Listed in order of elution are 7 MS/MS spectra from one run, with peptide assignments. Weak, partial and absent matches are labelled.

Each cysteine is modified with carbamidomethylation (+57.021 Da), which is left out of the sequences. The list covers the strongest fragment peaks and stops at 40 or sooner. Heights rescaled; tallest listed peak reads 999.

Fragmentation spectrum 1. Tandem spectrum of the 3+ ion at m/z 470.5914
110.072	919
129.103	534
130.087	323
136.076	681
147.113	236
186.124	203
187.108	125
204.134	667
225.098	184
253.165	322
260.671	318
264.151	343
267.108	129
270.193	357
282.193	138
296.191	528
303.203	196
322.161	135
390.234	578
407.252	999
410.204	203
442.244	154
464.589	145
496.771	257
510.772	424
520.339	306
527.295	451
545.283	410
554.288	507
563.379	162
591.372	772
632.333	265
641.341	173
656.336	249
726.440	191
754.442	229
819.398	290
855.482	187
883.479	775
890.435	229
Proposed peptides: {"IRHLAYEHSVGK": "very strong, 99%"}
Chemical formula: C63H100N20O17; Taxon: Homo sapiens; Order not shown by the fragments: I1-R2
Ion assignments: {"110.072": "immonium H", "129.103": "y1-H2O", "130.087": "y1-NH3", "136.076": "immonium Y", "147.113": "y1", "186.124": "y2-H2O", "187.108": "y2-NH3", "204.134": "y2", "225.098": "internal HS", "253.165": "b2-NH3", "260.671": "b4++", "264.151": "y5++", "267.108": "internal EH", "270.193": "b2", "296.191": "b5++", "303.203": "y3", "390.234": "y4", "407.252": "b3", "410.204": "y7++", "442.244": "b7++", "464.589": "p-H2O+++", "510.772": "b8++", "520.339": "b4", "527.295": "y5", "545.283": "b9-H2O++", "554.288": "b9++", "563.379": "a5", "591.372": "b5", "632.333": "b11++", "656.336": "y6", "726.440": "a6", "754.442": "b6", "819.398": "y7", "855.482": "a7", "883.479": "b7", "890.435": "y8"}

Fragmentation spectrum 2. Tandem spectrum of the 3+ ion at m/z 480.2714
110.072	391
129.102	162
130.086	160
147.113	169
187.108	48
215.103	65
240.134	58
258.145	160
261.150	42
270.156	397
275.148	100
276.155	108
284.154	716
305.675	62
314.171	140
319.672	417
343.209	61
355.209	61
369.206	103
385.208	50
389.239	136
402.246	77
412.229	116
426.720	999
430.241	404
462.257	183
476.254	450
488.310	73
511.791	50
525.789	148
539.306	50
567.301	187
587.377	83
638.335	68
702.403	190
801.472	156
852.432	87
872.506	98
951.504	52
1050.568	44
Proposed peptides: {"RSVSHAVDVVLEK": "very strong, 99%"}
Chemical formula: C62H107N19O20; Taxon: Homo sapiens; Order not shown by the fragments: R1-V3
Ion assignments: {"110.072": "immonium H", "129.102": "y1-H2O", "130.086": "y1-NH3", "147.113": "y1", "187.108": "internal SV", "215.103": "internal VD", "258.145": "y2-H2O", "275.148": "b5-H2O++", "276.155": "y2", "284.154": "b5++", "314.171": "internal VDV", "319.672": "b6++", "343.209": "b3", "369.206": "b7++", "385.208": "internal AVDV", "389.239": "y3", "402.246": "a4", "412.229": "b4-H2O", "426.720": "b8++", "430.241": "b4", "476.254": "b9++", "488.310": "y4", "525.789": "b10++", "539.306": "a5", "567.301": "b5", "587.377": "y5", "638.335": "b6", "702.403": "y6", "801.472": "y7", "852.432": "b8", "872.506": "y8", "951.504": "b9", "1050.568": "b10"}

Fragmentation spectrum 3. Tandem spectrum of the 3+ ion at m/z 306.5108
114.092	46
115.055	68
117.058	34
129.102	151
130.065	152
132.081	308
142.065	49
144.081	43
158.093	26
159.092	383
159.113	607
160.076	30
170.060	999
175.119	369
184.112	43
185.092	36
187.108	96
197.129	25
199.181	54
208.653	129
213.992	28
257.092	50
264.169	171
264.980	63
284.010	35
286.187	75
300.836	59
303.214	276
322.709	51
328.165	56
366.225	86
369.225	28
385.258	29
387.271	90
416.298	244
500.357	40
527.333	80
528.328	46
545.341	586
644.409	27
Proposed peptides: {"WSVELKR": "very strong, 99%"}
Chemical formula: C42H68N12O11; Taxon: Homo sapiens; Order not shown by the fragments: none
Ion assignments: {"158.093": "y1-NH3", "159.092": "immonium W", "159.113": "internal SV-CO", "175.119": "y1", "187.108": "internal SV", "208.653": "y3++", "264.169": "y4-H2O++", "286.187": "y2-NH3", "300.836": "p-NH3+++", "303.214": "y2", "322.709": "y5++", "366.225": "y6++", "416.298": "y3", "527.333": "y4-H2O", "545.341": "y4", "644.409": "y5"}

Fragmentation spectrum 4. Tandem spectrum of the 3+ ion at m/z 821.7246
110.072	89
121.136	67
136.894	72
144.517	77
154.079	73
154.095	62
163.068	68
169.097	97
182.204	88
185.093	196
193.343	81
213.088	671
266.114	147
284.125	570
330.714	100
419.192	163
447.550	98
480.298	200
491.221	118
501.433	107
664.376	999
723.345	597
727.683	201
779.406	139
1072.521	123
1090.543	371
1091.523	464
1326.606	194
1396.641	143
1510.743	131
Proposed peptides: {"DPAPASTQSVLADGTDSADPSPVHK": "strong, 90%"}
Chemical formula: C103H163N29O41; Taxon: Homo sapiens; Order not shown by the fragments: D1-P2, P4-L11, A12-A18, P20-S21, P22-K25
Ion assignments: {"110.072": "immonium H", "169.097": "internal PA", "185.093": "a2", "213.088": "b2", "266.114": "b3-H2O", "284.125": "b3", "480.298": "y4", "664.376": "y6", "779.406": "y7", "1396.641": "y14"}

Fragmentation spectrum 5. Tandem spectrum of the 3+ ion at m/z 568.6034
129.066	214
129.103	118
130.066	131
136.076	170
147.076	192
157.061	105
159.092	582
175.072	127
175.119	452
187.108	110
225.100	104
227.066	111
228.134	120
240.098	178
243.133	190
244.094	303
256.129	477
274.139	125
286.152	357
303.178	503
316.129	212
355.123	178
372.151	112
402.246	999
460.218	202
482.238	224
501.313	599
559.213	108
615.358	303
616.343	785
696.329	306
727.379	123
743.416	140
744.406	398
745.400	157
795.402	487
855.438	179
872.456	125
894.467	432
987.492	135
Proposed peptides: {"SSVWEQDQQN(+0.98)VVQR": "moderate, 80%", "SSVWEQDQQ(+0.98)NVVQR": "very weak, 15%"}
Taxon: Homo sapiens
Ion assignments for the first candidate: {"147.076": "a2", "157.061": "b2-H2O", "159.092": "immonium W", "175.072": "b2", "175.119": "y1", "187.108": "internal SV", "228.134": "internal VQ", "244.094": "internal QD", "256.129": "b3-H2O", "274.139": "b3", "286.152": "y2-NH3", "303.178": "y2", "316.129": "internal WE", "372.151": "internal QDQ", "402.246": "y3", "460.218": "b4", "501.313": "y4", "559.213": "internal WEQD", "616.343": "y5", "727.379": "y6-NH3", "744.406": "y6", "855.438": "y7-NH3", "872.456": "y7", "987.492": "y8"}

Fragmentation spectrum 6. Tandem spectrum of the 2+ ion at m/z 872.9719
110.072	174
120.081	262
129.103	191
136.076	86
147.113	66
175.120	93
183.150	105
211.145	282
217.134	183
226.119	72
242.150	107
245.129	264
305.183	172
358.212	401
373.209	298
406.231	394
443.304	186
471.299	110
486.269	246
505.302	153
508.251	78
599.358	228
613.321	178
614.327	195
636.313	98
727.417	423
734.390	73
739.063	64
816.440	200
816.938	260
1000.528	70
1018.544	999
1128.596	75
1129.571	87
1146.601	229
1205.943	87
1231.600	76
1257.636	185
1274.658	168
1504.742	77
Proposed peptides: {"LPFLQQPSETVVTSAK": "strong, 90%"}
Chemical formula: C79H129N19O25; Taxon: Homo sapiens; Order not shown by the fragments: P7-V11, S14-A15
Ion assignments: {"120.081": "immonium F", "129.103": "y1-H2O", "147.113": "y1", "183.150": "a2", "211.145": "b2", "217.134": "internal PF-CO", "226.119": "internal QP", "242.150": "internal LQ", "245.129": "internal PF", "305.183": "y3", "358.212": "b3", "406.231": "y4", "443.304": "a4", "471.299": "b4", "486.269": "internal PFLQ", "505.302": "y5", "599.358": "b5", "613.321": "internal PSETVV", "614.327": "internal PFLQQ", "727.417": "b6", "816.440": "y15++", "816.938": "y15++ isotope", "1000.528": "y10-H2O", "1018.544": "y10", "1128.596": "y11-H2O", "1129.571": "y11-NH3", "1146.601": "y11", "1257.636": "y12-NH3", "1274.658": "y12"}

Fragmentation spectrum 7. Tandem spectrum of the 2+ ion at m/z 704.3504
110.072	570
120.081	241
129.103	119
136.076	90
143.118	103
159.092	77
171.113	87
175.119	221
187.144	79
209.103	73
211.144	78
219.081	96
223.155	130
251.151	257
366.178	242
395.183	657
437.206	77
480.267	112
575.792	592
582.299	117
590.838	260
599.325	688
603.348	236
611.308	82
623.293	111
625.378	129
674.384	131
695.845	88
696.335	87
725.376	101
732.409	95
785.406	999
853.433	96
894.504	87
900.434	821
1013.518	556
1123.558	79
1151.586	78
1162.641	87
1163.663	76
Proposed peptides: {"WAHLDWPAQQR": "very strong, 99%"}
Chemical formula: C65H90N20O16; Taxon: Homo sapiens; Order not shown by the fragments: P7-Q10
Ion assignments: {"110.072": "immonium H", "159.092": "immonium W", "175.119": "y1", "209.103": "internal AH", "223.155": "internal HL-CO", "251.151": "internal HL", "366.178": "internal HLD", "395.183": "b3", "575.792": "y9++", "582.299": "y5-NH3", "599.325": "y5", "611.308": "y10++", "623.293": "b5", "785.406": "y6", "900.434": "y7", "1013.518": "y8"}

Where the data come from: The sample comes from Homo sapiens. Enzyme used for proteolysis: trypsin. Fragmentation was done with HCD.